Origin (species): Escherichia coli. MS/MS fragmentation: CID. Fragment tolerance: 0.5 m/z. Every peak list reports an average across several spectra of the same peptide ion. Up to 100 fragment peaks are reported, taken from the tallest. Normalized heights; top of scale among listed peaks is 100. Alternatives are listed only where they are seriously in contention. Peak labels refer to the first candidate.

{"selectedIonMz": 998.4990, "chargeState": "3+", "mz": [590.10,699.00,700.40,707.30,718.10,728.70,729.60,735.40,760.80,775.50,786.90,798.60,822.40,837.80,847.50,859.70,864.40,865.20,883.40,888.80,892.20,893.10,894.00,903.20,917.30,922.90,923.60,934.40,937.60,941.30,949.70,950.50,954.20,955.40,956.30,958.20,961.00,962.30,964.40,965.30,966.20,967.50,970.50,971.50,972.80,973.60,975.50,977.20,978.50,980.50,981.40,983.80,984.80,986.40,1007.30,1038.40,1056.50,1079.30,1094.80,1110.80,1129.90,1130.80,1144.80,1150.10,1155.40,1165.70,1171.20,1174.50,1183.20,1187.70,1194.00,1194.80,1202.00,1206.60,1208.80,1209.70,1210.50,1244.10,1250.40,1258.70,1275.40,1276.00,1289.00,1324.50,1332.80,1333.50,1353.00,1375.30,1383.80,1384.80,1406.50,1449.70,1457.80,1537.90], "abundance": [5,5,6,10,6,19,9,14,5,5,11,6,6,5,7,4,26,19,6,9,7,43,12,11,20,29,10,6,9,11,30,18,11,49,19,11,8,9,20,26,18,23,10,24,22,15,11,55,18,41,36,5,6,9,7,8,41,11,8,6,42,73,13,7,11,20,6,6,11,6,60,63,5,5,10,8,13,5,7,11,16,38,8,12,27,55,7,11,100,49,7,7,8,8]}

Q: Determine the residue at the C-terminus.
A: Residue: arginine (R).

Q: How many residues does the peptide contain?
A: Residue count: 27.

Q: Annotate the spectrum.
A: y25^2 at 1383.80, y22^2 at 1194.00, y24^2 at 1333.50, y16^2 at 893.10, y20^2 at 1129.90, y19^2 at 1056.50, y23^2 at 1276.00, y17^2 at 949.70, y25^3 at 922.90, y15^2 or b8-H2O at 864.40, b9-NH3 at 964.40, y21^2 at 1165.70, b7 at 735.40, y13^2 at 786.90, y5 at 707.30, y7 at 923.60, b19-H2O^2 at 970.50, b23-H2O^2 at 1208.80, b15 at 1537.90, y18^2 at 1007.30, y11^2 at 700.40, y6 at 822.40

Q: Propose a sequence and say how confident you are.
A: {"NLTDYGAFVDLGGVDGLLHITDM(+15.99)AWKR": 0.99}